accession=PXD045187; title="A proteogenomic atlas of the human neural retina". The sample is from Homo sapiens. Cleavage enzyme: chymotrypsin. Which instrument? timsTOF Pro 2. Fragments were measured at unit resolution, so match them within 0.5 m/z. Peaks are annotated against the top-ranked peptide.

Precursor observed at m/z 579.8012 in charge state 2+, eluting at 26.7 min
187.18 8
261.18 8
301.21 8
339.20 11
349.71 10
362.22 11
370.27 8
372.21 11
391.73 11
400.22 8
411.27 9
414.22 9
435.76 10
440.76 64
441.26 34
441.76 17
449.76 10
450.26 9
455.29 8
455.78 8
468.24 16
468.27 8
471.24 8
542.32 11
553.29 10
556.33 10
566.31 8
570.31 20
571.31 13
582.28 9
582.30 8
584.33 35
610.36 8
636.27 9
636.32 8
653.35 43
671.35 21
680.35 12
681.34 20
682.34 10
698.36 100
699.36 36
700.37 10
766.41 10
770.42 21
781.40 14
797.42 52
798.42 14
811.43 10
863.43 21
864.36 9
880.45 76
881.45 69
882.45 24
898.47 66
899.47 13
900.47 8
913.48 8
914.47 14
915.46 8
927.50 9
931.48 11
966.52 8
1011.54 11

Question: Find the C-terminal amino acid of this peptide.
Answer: Glutamate, symbol E.

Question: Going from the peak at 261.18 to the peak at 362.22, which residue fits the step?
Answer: The gap is 101.04, which matches threonine (T), residue mass 101.05.

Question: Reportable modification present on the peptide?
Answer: No.

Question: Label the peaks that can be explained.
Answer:
y2: 261.18
y3: 362.22
y9: 931.48
b5: 455.29
b6: 584.33
b7: 698.36
b8: 797.42
b9: 898.47
b10: 1011.54
y9-H2O: 913.48
y9-NH3: 914.47
b6-H2O: 566.31
b7-H2O: 680.35
b7-NH3: 681.34
b9-H2O: 880.45
a4: 370.27
b7-NH3 M+1: 682.34
b7 M+1: 699.36
b8 M+1: 798.42
b9 M+1: 899.47
y9-NH3 M+1: 915.46

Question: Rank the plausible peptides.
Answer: VQGLGENVTIE (99%)

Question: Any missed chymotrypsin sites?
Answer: 1; cleavage was missed after L4.

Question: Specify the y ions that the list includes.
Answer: y2, y3 and y9.

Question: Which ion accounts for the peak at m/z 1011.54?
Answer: The ion b10 accounts for m/z 1011.54: the first 10 residues (VQGLGENVTI), charge 1+.

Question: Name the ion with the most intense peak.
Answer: The ion b7 accounts for m/z 698.36: the first 7 residues (VQGLGEN), charge 1+.